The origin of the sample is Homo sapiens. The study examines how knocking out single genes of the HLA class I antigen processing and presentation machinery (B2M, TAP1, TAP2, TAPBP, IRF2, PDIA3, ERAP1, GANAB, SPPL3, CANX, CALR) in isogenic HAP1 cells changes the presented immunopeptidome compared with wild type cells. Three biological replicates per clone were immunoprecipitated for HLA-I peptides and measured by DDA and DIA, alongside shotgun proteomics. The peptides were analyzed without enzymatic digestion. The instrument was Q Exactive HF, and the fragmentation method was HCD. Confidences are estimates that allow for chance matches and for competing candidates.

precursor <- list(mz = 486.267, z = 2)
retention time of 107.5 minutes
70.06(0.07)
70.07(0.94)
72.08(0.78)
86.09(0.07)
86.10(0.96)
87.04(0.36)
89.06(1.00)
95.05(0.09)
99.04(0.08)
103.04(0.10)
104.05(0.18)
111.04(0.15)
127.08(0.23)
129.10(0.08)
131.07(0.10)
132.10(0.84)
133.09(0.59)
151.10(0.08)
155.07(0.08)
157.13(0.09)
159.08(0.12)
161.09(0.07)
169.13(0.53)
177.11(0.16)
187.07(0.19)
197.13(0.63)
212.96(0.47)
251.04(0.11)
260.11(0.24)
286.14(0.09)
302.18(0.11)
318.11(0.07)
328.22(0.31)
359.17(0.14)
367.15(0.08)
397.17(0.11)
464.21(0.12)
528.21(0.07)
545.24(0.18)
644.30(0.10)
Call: GEMQVVPVL
Certainty: 99%
Not ruled out: none in contention
PTMs: none; Formula: C43H74N10O13S; Calculated monoisotopic mass: 970.5158 Da; Explained intensity: 58%; Cleavages seen: 5 of 8; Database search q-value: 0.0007; Protein's organism: Homo sapiens; Observed mass: 970.519 Da
Ions assigned: imm P = 70.07 | imm V = 72.08 | imm L/I = 86.10 | imm M = 104.05 | y1 = 132.10 | a2 = 159.08 | VP-CO internal = 169.13 | b2 = 187.07 | VP internal = 197.13 | MQ internal = 260.11 | b3 = 318.11 | y3 = 328.22 | MQV internal = 359.17 | b5-NH3 = 528.21 | b5 = 545.24 | b6 = 644.30